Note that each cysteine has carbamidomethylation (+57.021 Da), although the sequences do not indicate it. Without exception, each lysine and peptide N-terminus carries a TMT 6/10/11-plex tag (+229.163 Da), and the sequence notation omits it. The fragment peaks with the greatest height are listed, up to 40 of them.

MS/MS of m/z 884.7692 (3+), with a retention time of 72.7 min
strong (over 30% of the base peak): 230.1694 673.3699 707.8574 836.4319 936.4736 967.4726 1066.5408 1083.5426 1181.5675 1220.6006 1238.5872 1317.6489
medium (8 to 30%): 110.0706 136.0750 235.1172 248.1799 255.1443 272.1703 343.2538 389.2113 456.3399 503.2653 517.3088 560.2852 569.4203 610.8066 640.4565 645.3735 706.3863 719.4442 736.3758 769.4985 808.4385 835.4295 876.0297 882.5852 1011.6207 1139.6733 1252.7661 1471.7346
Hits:
1. GSEGLYMVN[+0.9840]GPPHFTESTVFPR, probability 99%
Modifications: deamidation on N9; Elemental formula: C117[13C]4H179N28[15N]O36S; Precursor error: -1.3 ppm; Intensity explained: 74%; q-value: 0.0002; Protein's organism: Homo sapiens; Precursor neutral mass: 2651.286 Da; Residues the ladder does not order: G1-E3, S17-F20, P21-R22
Marked peaks:
110.0706 imm H
136.0750 imm Y
230.1694 whole tag
235.1172 internal PH
255.1443 y_2-NH3
272.1703 y_2
503.2653 b_3
560.2852 b_4
610.8066 y_10(2+)
645.3735 a_5
673.3699 b_5
706.3863 y_6
707.8574 y_12(2+)
808.4385 a_6
835.4295 y_7
836.4319 b_6
936.4736 y_8
967.4726 b_7
1066.5408 b_8
1083.5426 y_9
1181.5675 b_9
1220.6006 y_10
1238.5872 b_10
1317.6489 y_11
1471.7346 y_13

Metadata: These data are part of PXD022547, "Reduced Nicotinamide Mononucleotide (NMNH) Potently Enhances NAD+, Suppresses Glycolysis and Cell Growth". The sample comes from Homo sapiens. Conditions of this sample: material: cultured cells. Digested with trypsin. These are HCD spectra acquired on Orbitrap Fusion Lumos.